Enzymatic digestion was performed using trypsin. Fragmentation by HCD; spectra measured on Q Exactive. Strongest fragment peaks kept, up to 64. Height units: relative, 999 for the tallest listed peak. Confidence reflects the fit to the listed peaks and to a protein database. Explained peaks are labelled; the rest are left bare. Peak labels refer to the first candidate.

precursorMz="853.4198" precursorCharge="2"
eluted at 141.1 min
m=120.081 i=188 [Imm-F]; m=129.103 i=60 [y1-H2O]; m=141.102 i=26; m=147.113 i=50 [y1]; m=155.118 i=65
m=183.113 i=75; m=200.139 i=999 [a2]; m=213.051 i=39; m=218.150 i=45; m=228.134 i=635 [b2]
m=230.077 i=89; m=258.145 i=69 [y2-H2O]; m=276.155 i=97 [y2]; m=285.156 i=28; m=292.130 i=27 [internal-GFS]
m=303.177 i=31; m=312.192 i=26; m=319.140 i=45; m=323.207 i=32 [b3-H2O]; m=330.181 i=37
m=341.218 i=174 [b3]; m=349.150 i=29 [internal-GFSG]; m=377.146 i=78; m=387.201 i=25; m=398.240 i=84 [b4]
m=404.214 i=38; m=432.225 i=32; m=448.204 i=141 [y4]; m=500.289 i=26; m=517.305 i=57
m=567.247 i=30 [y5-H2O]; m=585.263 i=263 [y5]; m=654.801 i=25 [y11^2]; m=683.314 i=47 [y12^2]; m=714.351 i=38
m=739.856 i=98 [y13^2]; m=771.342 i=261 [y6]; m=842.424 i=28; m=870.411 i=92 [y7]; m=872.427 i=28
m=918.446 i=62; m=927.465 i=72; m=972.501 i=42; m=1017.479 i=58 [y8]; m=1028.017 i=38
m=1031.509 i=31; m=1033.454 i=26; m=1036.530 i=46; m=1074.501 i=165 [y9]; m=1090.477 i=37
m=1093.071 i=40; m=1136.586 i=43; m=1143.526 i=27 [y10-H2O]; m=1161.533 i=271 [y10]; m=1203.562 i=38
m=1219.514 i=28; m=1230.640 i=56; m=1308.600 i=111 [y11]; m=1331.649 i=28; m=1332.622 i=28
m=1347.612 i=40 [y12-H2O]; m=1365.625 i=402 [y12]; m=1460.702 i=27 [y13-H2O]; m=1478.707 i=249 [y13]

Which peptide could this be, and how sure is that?
NILGFSGFVWHGDEK
How sure: high